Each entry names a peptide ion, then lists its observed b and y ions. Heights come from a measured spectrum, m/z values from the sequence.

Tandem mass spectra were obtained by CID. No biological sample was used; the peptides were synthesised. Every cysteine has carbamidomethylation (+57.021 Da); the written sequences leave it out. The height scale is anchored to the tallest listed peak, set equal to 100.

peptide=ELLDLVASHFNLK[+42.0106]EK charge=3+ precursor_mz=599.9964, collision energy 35
ion at 243.134, 1 (b2)
ion at 446.261, 3 (y3)
ion at 471.245, 2 (b4)
ion at 479.261, 6 (y7 2+)
ion at 522.777, 17 (y8 2+)
ion at 558.296, 100 (y9 2+)
ion at 563.301, 1 (b10 2+)
ion at 584.329, 2 (b5)
ion at 607.830, 46 (y10 2+)
ion at 664.372, 32 (y11 2+)
ion at 673.388, 2 (y5)
ion at 721.886, 44 (y12 2+)
ion at 778.428, 20 (y13 2+)
ion at 820.456, 3 (y6)

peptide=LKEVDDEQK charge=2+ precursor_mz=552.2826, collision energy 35
ion at 242.186, 15 (b2)
ion at 260.124, 4 (y4 2+)
ion at 275.171, 11 (y2)
ion at 293.166, 2 (b5 2+)
ion at 367.172, 2 (y6 2+)
ion at 371.229, 15 (b3)
ion at 404.214, 9 (y3)
ion at 415.201, 4 (b7 2+)
ion at 470.297, 15 (b4)
ion at 495.741, 22 (y8 2+)
ion at 519.241, 54 (y4)
ion at 585.324, 22 (b5)
ion at 634.268, 20 (y5)
ion at 700.351, 15 (b6)
ion at 733.336, 35 (y6)
ion at 829.394, 17 (b7)
ion at 862.379, 100 (y7)
ion at 957.452, 9 (b8)

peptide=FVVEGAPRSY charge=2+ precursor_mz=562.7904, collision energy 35
ion at 182.081, 12 (y1)
ion at 247.144, 46 (b2)
ion at 269.113, 6 (y2)
ion at 297.156, 4 (y5 2+)
ion at 346.213, 22 (b3)
ion at 425.214, 4 (y3)
ion at 439.722, 66 (y8 2+)
ion at 472.253, 48 (b9 2+)
ion at 475.255, 36 (b4)
ion at 489.256, 4 (y9 2+)
ion at 522.267, 84 (y4)
ion at 532.277, 14 (b5)
ion at 593.304, 20 (y5)
ion at 603.314, 42 (b6)
ion at 650.326, 92 (y6)
ion at 779.368, 74 (y7)
ion at 856.468, 4 (b8)
ion at 878.437, 100 (y8)
ion at 943.500, 10 (b9)
ion at 977.505, 2 (y9)

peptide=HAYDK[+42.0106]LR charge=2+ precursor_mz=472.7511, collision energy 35
ion at 175.119, 5 (y1)
ion at 209.103, 43 (b2)
ion at 244.100, 1 (b4 2+)
ion at 288.203, 3 (y2)
ion at 368.703, 3 (y5 2+)
ion at 372.167, 7 (b3)
ion at 458.309, 21 (y3)
ion at 487.194, 10 (b4)
ion at 573.336, 18 (y4)
ion at 657.299, 3 (b5)
ion at 736.399, 100 (y5)
ion at 770.383, 5 (b6)
ion at 807.436, 49 (y6)

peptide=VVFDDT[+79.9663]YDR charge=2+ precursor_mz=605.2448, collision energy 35
ion at 175.119, 1 (y1)
ion at 199.144, 17 (b2)
ion at 290.146, 4 (y2)
ion at 346.213, 5 (b3)
ion at 453.209, 5 (y3)
ion at 461.239, 4 (b4)
ion at 506.176, 67 (y7 2+)
ion at 555.711, 1 (y8 2+)
ion at 576.266, 7 (b5)
ion at 634.223, 3 (y4)
ion at 749.250, 9 (y5)
ion at 864.277, 18 (y6)
ion at 1011.346, 100 (y7)
ion at 1035.371, 2 (b8)
ion at 1110.414, 1 (y8)

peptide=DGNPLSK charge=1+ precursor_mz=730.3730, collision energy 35
ion at 234.145, 7 (y2)
ion at 287.099, 5 (b3)
ion at 347.229, 2 (y3)
ion at 384.151, 11 (b4)
ion at 444.282, 79 (y4)
ion at 497.235, 12 (b5)
ion at 558.325, 7 (y5)
ion at 584.267, 22 (b6)
ion at 615.346, 100 (y6)

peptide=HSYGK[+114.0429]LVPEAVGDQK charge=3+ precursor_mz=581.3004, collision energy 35
ion at 225.098, 2 (b2)
ion at 273.648, 2 (y5 2+)
ion at 275.171, 5 (y2)
ion at 344.164, 2 (b5 2+)
ion at 388.162, 2 (b3)
ion at 390.198, 1 (y3)
ion at 400.706, 10 (b6 2+)
ion at 422.214, 58 (y8 2+)
ion at 445.183, 2 (b4)
ion at 447.220, 4 (y4)
ion at 450.240, 83 (b7 2+)
ion at 471.748, 7 (y9 2+)
ion at 498.767, 2 (b8 2+)
ion at 528.290, 2 (y10 2+)
ion at 546.288, 4 (y5)
ion at 563.288, 8 (b9 2+)
ion at 598.807, 5 (b10 2+)
ion at 617.325, 6 (y6)
ion at 648.341, 7 (b11 2+)
ion at 649.359, 1 (y11 2+)
ion at 676.852, 2 (b12 2+)
ion at 677.870, 1 (y12 2+)
ion at 687.321, 14 (b5)
ion at 734.365, 14 (b13 2+)
ion at 746.368, 4 (y7)
ion at 759.402, 2 (y13 2+)
ion at 798.394, 2 (b14 2+)
ion at 800.405, 7 (b6)
ion at 802.918, 2 (y14 2+)
ion at 843.421, 100 (y8)
ion at 899.473, 29 (b7)
ion at 942.489, 3 (y9)

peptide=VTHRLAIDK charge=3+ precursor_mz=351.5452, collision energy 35
ion at 147.113, 5 (y1)
ion at 201.123, 10 (b2)
ion at 247.645, 3 (b4 2+)
ion at 262.140, 1 (y2)
ion at 304.187, 3 (b5 2+)
ion at 338.182, 1 (b3)
ion at 339.706, 15 (b6 2+)
ion at 358.227, 7 (y6 2+)
ion at 375.224, 2 (y3)
ion at 396.248, 3 (b7 2+)
ion at 426.756, 100 (y7 2+)
ion at 446.261, 3 (y4)
ion at 453.761, 26 (b8 2+)
ion at 477.280, 78 (y8 2+)
ion at 559.345, 2 (y5)

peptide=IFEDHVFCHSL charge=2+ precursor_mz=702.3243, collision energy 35
ion at 219.134, 2 (y2)
ion at 261.160, 7 (b2)
ion at 356.193, 9 (y3)
ion at 390.202, 3 (b3)
ion at 450.213, 4 (y7 2+)
ion at 505.229, 6 (b4)
ion at 507.727, 5 (y8 2+)
ion at 516.224, 11 (y4)
ion at 524.732, 1 (b8 2+)
ion at 572.248, 11 (y9 2+)
ion at 593.261, 23 (b9 2+)
ion at 636.777, 100 (b10 2+)
ion at 642.288, 14 (b5)
ion at 645.782, 40 (y10 2+)
ion at 663.292, 30 (y5)
ion at 741.357, 35 (b6)
ion at 762.360, 14 (y6)
ion at 888.425, 18 (b7)
ion at 899.419, 19 (y7)
ion at 1014.446, 14 (y8)
ion at 1048.456, 24 (b8)
ion at 1143.489, 14 (y9)
ion at 1185.515, 6 (b9)
ion at 1290.557, 1 (y10)

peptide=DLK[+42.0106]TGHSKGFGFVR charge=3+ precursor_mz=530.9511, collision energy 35
ion at 229.118, 4 (b2)
ion at 341.687, 1 (y6 2+)
ion at 399.224, 13 (b3)
ion at 405.735, 2 (y7 2+)
ion at 449.251, 10 (y8 2+)
ion at 455.243, 27 (b8 2+)
ion at 478.277, 6 (y4)
ion at 483.754, 2 (b9 2+)
ion at 500.271, 2 (b4)
ion at 517.780, 4 (y9 2+)
ion at 546.291, 15 (y10 2+)
ion at 557.293, 1 (b5)
ion at 596.815, 65 (y11 2+)
ion at 625.346, 3 (y5)
ion at 682.367, 100 (y6)
ion at 694.352, 2 (b6)
ion at 810.462, 1 (y7)
ion at 897.494, 1 (y8)

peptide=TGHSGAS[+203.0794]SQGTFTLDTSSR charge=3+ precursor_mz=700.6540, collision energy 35
ion at 256.117, 1 (b6 2+)
ion at 262.151, 6 (y2)
ion at 283.132, 2 (y5 2+)
ion at 296.135, 5 (b3)
ion at 339.674, 3 (y6 2+)
ion at 349.183, 16 (y3)
ion at 383.167, 7 (b4)
ion at 390.198, 7 (y7 2+)
ion at 401.172, 6 (b7 2+)
ion at 440.189, 6 (b5)
ion at 444.688, 3 (b8 2+)
ion at 450.231, 27 (y4)
ion at 463.733, 8 (y8 2+)
ion at 508.718, 6 (b9 2+)
ion at 511.226, 8 (b6)
ion at 514.256, 22 (y9 2+)
ion at 537.228, 9 (b10 2+)
ion at 542.767, 19 (y10 2+)
ion at 565.258, 81 (y5)
ion at 587.752, 6 (b11 2+)
ion at 606.796, 12 (y11 2+)
ion at 650.312, 13 (y12 2+)
ion at 661.286, 14 (b12 2+)
ion at 678.342, 100 (y6)
ion at 711.810, 2 (b13 2+)
ion at 768.352, 9 (b14 2+)
ion at 779.389, 50 (y7)
ion at 795.368, 7 (y13 2+)
ion at 801.337, 7 (b7)
ion at 825.866, 29 (b15 2+)
ion at 830.887, 5 (y14 2+)
ion at 859.397, 19 (y15 2+)
ion at 876.390, 11 (b16 2+)
ion at 888.369, 4 (b8)
ion at 902.913, 4 (y16 2+)
ion at 919.906, 7 (b17 2+)
ion at 926.458, 39 (y8)
ion at 963.422, 5 (b18 2+)
ion at 971.443, 30 (y17 2+)
ion at 999.954, 2 (y18 2+)
ion at 1016.428, 3 (b9)
ion at 1027.505, 6 (y9)
ion at 1073.449, 4 (b10)
ion at 1084.527, 10 (y10)
ion at 1174.497, 6 (b11)
ion at 1212.585, 7 (y11)

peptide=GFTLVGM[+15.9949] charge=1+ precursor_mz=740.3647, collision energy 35
ion at 223.075, 2 (y2)
ion at 306.145, 6 (b3)
ion at 322.143, 19 (y3)
ion at 419.229, 26 (b4)
ion at 435.227, 9 (y4)
ion at 518.297, 100 (b5)
ion at 536.275, 16 (y5)
ion at 575.319, 46 (b6)